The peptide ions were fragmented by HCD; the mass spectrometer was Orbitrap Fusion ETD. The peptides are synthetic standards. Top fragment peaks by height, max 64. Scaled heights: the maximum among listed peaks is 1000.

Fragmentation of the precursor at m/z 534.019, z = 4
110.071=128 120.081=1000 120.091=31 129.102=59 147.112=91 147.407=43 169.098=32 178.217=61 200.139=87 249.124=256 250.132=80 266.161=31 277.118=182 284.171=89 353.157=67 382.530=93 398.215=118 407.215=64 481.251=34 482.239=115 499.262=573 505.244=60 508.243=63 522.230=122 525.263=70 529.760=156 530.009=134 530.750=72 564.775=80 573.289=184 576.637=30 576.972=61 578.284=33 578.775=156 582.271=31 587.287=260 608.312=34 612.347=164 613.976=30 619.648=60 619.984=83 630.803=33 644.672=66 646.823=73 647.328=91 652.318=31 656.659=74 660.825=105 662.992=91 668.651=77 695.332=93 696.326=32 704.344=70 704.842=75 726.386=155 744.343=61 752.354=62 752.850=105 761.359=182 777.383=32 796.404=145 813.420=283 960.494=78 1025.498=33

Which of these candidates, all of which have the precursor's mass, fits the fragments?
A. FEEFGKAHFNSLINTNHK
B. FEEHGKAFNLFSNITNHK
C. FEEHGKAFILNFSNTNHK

B fits best. b and y ions matched to peaks: 11 for A, 19 for B and 9 for C.

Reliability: 99%
Ion assignments: imm F at 120.081, y4+ at 499.262, y7+ at 813.420, b10++ at 587.287, a2+ at 249.124, b2+ at 277.118, b13++ at 761.359, y5+ at 612.347, precursor-NH3++++ at 529.760, b10-NH3++ at 578.775, y6+ at 726.386, y7-NH3+ at 796.404, precursor-NH3++++ isotope at 530.009, imm H at 110.071, b9-NH3++ at 522.230, y3+ at 398.215, y4-NH3+ at 482.239, b11++ at 660.825, b13-NH3++ at 752.850, b12-H2O++ at 695.332, b17+++ at 662.992, y1+ at 147.112, y2+ at 284.171, KA internal at 200.139, y16+++ isotope at 619.984, y4++ at 250.132, y8+ at 960.494, b12++ isotope at 704.842, b9++ at 530.750, b12++ at 704.344, TNH internal at 353.157, y7++ at 407.215, b13-H2O++ at 752.354, y15+++ isotope at 576.972, y16+++ at 619.648, y1-H2O+ at 129.102, y4-H2O+ at 481.251, b10-H2O++ at 578.284, b11-NH3++ at 652.318, y2-H2O+ at 266.161, y15+++ at 576.637